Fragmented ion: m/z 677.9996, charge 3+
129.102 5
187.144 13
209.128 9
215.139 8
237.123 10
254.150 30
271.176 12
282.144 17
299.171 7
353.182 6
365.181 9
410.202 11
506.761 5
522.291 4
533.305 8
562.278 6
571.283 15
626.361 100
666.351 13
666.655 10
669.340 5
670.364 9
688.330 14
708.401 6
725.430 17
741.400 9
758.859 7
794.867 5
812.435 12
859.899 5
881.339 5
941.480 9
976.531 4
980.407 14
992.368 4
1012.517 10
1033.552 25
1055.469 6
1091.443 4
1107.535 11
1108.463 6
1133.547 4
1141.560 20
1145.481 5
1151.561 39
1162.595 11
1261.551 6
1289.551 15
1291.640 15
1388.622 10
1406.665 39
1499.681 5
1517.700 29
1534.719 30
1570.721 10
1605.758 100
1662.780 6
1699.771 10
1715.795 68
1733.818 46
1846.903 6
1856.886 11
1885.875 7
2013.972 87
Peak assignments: y5 626.361, y6 725.430, y9 976.531, y10 1033.552, y11 1162.595, y12 1291.640, y13 1406.665, y14 1534.719, y15 1605.758, y16 1733.818, y17 1846.903, b2 299.171, b17 1885.875, y1-H2O 129.102, y6-NH3 708.401, y14-NH3 1517.700, y14-H2O²⁺ 758.859, y15-NH3²⁺ 794.867, y16-H2O 1715.795, b2-NH3 282.144, b3-NH3 410.202, b12-H2O 1289.551, b13-H2O 1388.622, a2 271.176
Proposed peptide: (+57.02)-QLQAQDEEGGGHVPERPK - 0.40
Measured neutral mass: 2030.977 Da

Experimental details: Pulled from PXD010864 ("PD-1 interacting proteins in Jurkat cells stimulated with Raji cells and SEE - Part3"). Sample organism: Homo sapiens. Sample details: strain: Jurkat T cells with Raji B cells; material: cell lysate; extract: Strep-Tactin affinity purification of PD-1 complexes. Proteins were proteolysed with trypsin. MS/MS acquired on Orbitrap Fusion Lumos. Where isotope peaks gave a fragment's charge, it was converted to its singly charged m/z.